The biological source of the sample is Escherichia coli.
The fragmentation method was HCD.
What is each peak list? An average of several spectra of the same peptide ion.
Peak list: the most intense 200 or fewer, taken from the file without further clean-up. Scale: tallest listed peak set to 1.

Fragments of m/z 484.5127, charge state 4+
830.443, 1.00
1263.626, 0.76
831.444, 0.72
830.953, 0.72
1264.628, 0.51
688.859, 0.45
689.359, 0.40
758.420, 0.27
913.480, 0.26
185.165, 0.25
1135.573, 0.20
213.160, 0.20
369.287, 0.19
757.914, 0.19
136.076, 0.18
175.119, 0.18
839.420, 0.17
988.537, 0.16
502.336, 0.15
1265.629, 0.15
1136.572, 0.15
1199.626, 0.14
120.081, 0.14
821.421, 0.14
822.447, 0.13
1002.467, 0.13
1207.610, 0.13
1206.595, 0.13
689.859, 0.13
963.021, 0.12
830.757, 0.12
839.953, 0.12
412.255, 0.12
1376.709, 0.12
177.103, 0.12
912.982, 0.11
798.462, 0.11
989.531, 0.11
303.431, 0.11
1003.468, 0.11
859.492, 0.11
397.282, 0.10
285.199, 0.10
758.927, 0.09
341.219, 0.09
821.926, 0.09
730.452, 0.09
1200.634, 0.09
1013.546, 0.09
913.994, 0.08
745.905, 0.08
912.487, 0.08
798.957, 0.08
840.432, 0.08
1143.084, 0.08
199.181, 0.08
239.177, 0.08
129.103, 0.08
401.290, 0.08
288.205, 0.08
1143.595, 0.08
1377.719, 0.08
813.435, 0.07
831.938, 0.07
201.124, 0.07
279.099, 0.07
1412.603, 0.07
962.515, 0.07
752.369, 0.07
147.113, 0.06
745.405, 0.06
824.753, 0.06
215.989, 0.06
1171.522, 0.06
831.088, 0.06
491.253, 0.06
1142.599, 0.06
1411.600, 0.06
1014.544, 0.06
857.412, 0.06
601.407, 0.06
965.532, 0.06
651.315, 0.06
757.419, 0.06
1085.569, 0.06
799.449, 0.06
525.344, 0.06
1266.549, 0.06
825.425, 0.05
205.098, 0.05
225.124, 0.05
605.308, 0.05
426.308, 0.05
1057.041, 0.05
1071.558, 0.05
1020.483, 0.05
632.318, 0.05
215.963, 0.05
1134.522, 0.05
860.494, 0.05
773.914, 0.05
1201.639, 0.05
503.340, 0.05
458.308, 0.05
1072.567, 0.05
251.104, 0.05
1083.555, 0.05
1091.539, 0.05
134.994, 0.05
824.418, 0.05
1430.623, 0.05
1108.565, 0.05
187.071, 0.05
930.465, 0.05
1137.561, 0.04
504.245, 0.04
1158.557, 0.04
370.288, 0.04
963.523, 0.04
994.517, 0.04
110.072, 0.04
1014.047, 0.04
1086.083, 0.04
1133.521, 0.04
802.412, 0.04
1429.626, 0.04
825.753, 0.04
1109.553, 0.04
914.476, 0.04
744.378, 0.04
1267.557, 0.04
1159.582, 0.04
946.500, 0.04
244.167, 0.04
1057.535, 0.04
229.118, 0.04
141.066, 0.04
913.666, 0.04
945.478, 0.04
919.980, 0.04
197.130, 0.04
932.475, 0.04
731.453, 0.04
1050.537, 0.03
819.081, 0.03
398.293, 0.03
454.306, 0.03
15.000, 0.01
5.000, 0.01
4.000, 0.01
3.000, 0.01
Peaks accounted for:
* 175.119 = y1 +R
* 288.205 = y2 +L
* 401.290 = y3 +L
* 502.336 = y4 +T
* 601.407 = y5 +V
* 730.452 = y6 +E
* 859.492 = y7 +E
* 988.537 = y8 +E
* 1135.573 = y9 +M[Oxidation]
* 1206.595 = y10 +A
* 1263.626 = y11 +G
* 632.318 = y11++
* 1376.709 = y12 +I
* 688.859 = y12++
* 745.405 = y13++ +I
* 773.914 = y14++ +G
* 830.443 = y15++ +I
* 824.418 = b15++
* 1071.558 = y9-CH4SO
* 1142.599 = y10-CH4SO
* 1199.626 = y11-CH4SO
* 798.462 = y15-CH4SO++
* 930.465 = b9-NH3
* 341.219 = int. GIIG
* 397.282 = int. IGII
* 503.340 = y4 iso1
* 689.359 = y12++ iso1
* 689.859 = y12++ iso2
* 731.453 = y6 iso1
* 745.905 = y13++ iso1
* 798.957 = y15-CH4SO++ iso1
* 799.449 = y15-CH4SO++ iso2
* 830.953 = y15++ iso1
* 831.444 = y15++ iso2
* 831.938 = y15++ iso3
* 860.494 = y7 iso1
* 989.531 = y8 iso1
* 1072.567 = y9-CH4SO iso1
* 1136.572 = y9 iso1
* 1137.561 = y9 iso2
* 1143.595 = y10-CH4SO iso1
* 1200.634 = y11-CH4SO iso1
* 1201.639 = y11-CH4SO iso2
* 1207.610 = y10 iso1
* 1264.628 = y11 iso1
* 1265.629 = y11 iso2
* 1377.719 = y12 iso1
Candidate: M[Oxidation]KIGIIGAM[Oxidation]EEEVTLLR
Certainty: 99%
Chemical formula: C83H147N21O27S2
Intensity explained: 52%
Protein match: 5'-methylthioadenosine/S-adenosylhomocysteine nucleosidase (mtnN, P0AF12)
Residues: 1-17
Protein's organism: Escherichia coli
Residues the ladder does not order: M1-K2